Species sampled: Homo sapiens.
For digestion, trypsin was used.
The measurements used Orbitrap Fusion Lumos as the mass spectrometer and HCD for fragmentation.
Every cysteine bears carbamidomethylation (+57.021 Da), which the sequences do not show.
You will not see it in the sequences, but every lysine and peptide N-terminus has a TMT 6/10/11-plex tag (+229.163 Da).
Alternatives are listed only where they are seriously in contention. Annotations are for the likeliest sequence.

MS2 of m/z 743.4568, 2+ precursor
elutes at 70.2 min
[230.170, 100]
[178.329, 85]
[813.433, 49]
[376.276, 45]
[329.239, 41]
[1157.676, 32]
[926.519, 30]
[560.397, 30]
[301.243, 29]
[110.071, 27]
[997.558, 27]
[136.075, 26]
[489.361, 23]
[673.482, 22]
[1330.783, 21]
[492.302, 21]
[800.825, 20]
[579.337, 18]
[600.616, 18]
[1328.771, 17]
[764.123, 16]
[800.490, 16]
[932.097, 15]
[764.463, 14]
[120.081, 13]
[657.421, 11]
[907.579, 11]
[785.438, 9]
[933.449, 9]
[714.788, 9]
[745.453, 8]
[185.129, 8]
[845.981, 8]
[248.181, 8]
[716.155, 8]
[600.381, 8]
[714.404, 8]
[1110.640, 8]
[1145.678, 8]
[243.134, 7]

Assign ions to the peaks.
376.28 -> y(1)+ +K, 489.36 -> y(2)+ +L, 560.40 -> y(3)+ +A, 673.48 -> y(4)+ +L, 907.58 -> y(6)+ +YA, 1157.68 -> y(8)+ +YS, 329.24 -> b(1)+ +V, 492.30 -> b(2)+ +Y, 579.34 -> b(3)+ +S, 813.43 -> b(5)+ +YA, 926.52 -> b(6)+ +L, 997.56 -> b(7)+ +A, 1110.64 -> b(8)+ +L, 301.24 -> a(1)+, 785.44 -> a(5)+, 185.13 -> AL internal, 136.08 -> immonium Y, 230.17 -> cleaved tag

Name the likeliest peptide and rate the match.
VYSYALALK (prob. 99%)

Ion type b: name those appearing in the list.
b1, b2, b3, b5, b6, b7 and b8.